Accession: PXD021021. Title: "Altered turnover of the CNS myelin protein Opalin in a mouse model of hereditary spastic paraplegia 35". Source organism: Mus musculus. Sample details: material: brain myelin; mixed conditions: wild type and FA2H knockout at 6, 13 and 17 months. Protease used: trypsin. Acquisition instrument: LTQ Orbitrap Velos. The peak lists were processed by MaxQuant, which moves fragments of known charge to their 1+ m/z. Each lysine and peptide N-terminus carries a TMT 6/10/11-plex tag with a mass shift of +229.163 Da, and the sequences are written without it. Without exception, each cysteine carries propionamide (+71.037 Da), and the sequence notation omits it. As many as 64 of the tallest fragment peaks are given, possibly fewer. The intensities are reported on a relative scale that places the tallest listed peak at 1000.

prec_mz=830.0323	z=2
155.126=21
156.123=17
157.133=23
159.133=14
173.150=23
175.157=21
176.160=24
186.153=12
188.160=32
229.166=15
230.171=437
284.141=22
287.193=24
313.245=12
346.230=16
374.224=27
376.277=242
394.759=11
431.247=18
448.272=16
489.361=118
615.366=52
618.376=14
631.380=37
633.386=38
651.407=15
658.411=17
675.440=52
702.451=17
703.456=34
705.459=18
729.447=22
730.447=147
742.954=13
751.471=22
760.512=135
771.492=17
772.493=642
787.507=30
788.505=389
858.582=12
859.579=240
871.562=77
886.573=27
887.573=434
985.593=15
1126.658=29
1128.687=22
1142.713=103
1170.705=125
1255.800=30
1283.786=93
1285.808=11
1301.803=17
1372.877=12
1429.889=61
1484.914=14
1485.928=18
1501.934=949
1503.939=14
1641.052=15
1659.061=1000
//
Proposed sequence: GSGKVPWLK (prob. 0.99)
Modifications: only the fixed ones; Formula: C70[13C]12H134N15[15N]3O17; Calculated mass: 1658.0488 Da; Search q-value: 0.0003; Source protein: Isoform 4 of Myelin basic protein (Mbp, P04370-4); Position in protein: 54-62; Neutral mass: 1658.050 Da; Residues the ladder does not order: none
Identified fragments: 1659.061 = precursor; 772.493 = y4; 230.171 = cleaved tag; 887.573 = b5; 788.505 = b4; 376.277 = y1; 859.579 = a5; 760.512 = a4; 1170.705 = b7; 489.361 = y2; 1142.713 = a7; 1283.786 = b8; 871.562 = y5; 675.440 = y3; 1255.800 = a8; 374.224 = b2; 287.193 = b1; 431.247 = b3; 658.411 = y3-NH3; 346.230 = a2; 1372.877 = y8; 394.759 = b4++